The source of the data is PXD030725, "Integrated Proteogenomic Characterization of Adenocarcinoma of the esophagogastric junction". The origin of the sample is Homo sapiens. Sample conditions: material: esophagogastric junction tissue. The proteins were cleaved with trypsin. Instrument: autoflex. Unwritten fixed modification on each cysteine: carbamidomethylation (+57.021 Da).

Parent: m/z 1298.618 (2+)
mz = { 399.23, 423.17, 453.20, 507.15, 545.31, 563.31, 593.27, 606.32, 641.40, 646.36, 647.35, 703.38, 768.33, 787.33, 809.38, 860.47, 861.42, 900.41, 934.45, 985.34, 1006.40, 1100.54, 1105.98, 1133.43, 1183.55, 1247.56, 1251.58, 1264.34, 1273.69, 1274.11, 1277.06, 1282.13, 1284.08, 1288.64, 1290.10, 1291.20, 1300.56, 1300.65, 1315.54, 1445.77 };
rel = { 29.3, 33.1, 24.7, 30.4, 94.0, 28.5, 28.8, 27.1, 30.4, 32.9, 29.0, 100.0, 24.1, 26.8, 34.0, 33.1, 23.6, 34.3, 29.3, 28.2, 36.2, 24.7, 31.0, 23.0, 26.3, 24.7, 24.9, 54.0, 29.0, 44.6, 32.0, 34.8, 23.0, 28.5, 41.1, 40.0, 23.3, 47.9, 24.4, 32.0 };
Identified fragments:
- 545.31: y5
- 646.36: y6 +T
- 703.38: y7 +G
- 1445.77: y15
- 1133.43: b9-H2O
- 1290.10: parent-NH3²⁺
Candidate peptides:
* FYSMGCYEISLGDTIGVGTPGIMK | 60%
Precursor neutral mass: 2595.221 Da